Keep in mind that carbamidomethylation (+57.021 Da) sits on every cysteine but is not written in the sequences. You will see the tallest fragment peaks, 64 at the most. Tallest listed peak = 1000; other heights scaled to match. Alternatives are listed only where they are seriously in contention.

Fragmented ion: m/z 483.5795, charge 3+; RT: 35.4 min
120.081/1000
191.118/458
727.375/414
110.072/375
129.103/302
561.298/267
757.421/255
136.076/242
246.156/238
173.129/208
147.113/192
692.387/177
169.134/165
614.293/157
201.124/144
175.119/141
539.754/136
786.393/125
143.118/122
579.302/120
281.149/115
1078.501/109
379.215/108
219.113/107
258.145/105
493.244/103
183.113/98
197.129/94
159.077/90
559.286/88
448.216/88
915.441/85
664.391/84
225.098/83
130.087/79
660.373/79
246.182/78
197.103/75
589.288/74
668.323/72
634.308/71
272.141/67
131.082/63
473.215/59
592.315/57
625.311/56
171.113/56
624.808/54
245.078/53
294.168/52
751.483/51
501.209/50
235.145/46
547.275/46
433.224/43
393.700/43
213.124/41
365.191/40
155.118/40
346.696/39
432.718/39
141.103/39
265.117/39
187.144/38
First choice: LSAVYEGHVSCVK (very strong, 99%)
Chemical formula: C63H101N17O20S
Calculated mass: 1447.7129 Da
Bond coverage: 11 of 12
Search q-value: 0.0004
Organism: Mus musculus
Observed mass: 1447.717 Da
Specificity: one end was not made by the enzyme
Residues the ladder does not order: S10-C11
Fragment annotation:
147.11  y1
246.18  y2
493.24  y4
592.32  y5
365.19  y6²⁺
786.39  y7
393.70  y7²⁺
915.44  y8
1078.50  y9
539.75  y9²⁺
589.29  y10²⁺
624.81  y11²⁺
668.32  y12²⁺
201.12  b2
129.10  y1-H2O
130.09  y1-NH3
183.11  b2-H2O
173.13  a2
258.15  internal SAV
110.07  H immonium
136.08  Y immonium
625.31  y11²⁺+i

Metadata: Species of origin: Mus musculus. Experimental condition: material: brain tryptic digest; dose: 100 ng peptide injected. Protease used: trypsin. Tandem mass spectra were obtained on Q Exactive by means of HCD fragmentation.